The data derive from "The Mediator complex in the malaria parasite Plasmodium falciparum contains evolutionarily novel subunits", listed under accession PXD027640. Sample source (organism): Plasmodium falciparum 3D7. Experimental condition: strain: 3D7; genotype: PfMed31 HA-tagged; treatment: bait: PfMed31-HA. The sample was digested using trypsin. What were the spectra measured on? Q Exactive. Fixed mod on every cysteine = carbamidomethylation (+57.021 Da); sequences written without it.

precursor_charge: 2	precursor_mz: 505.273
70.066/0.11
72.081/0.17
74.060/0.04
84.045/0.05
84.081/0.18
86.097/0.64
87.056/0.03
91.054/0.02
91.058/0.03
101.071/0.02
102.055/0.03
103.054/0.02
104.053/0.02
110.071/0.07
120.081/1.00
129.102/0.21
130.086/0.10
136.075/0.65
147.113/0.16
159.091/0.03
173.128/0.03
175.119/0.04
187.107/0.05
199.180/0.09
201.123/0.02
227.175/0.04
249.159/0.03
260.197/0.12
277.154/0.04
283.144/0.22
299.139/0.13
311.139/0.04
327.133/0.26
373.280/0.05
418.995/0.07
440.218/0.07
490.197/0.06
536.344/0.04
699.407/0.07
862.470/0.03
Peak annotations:
ion	m/z
y1	147.113
y2	260.197
y3	373.280
y4	536.344
y5	699.407
y6	862.470
b2	311.139
y1-H2O	129.102
y1-NH3	130.086
a2	283.144
int(II-CO)	199.180
int(II)	227.175
int(YI-CO)	249.159
int(YI)	277.154
int(YY-CO)	299.139
int(YY)	327.133
int(YYI)	440.218
int(YYY)	490.197
Imm-K-NH3	84.081
Imm-L/I	86.097
Imm-F	120.081
Imm-Y	136.075
Top candidate: FYYYIIK [0.99]
Modified residues: none; Explained intensity: 83%; Observed mass: 1008.531 Da; Order not shown by the fragments: none